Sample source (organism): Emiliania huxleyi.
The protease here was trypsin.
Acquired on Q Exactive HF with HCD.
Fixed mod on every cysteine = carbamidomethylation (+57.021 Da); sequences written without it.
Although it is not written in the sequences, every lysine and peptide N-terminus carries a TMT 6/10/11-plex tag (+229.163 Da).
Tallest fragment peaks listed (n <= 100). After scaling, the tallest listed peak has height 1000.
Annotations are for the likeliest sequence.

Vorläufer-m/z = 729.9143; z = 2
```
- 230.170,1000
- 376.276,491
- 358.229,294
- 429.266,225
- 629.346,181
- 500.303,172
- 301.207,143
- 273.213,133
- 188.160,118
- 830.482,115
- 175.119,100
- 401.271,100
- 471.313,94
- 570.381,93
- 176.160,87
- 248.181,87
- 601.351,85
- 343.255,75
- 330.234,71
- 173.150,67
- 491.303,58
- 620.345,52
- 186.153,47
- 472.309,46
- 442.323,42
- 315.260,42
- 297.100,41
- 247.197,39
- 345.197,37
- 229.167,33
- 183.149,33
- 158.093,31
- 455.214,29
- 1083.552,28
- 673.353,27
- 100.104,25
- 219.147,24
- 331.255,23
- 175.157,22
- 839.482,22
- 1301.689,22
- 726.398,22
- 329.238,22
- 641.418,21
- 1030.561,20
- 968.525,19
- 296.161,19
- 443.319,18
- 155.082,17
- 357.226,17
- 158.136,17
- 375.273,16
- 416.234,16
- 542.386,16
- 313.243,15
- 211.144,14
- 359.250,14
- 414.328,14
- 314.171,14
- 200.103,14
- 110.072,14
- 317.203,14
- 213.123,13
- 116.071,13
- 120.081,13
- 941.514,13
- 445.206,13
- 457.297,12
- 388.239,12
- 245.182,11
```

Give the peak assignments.
376.276: y1, 491.303: y2, 620.345: y3, 830.482: y5, 1030.561: y7, 301.207: b1, 358.229: b2, 429.266: b3, 500.303: b4, 629.346: b5, 726.398: b6, 839.482: b7, 968.525: b8, 1083.552: b9, 359.250: y1-17, 941.514: y6-18, 273.213: a1, 330.234: a2, 401.271: a3, 472.309: a4, 601.351: a5, 183.149: int. PI-28, 200.103: int. GAA, 211.144: int. PI, 455.214: int. PIED, 230.170: intact tag

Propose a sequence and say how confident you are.
AGAAEPIEDK
Conf.: 99%
Other candidates: none

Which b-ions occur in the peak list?
b1, b2, b3, b4, b5, b6, b7, b8 and b9.

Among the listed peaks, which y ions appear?
y1, y2, y3, y5 and y7.

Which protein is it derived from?
Uncharacterized protein (EMIHUDRAFT_440477, R1FU59), residues 22 to 31.

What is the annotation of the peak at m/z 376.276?
The peak at m/z 376.276 is y1: the last residue (K), charge 1+.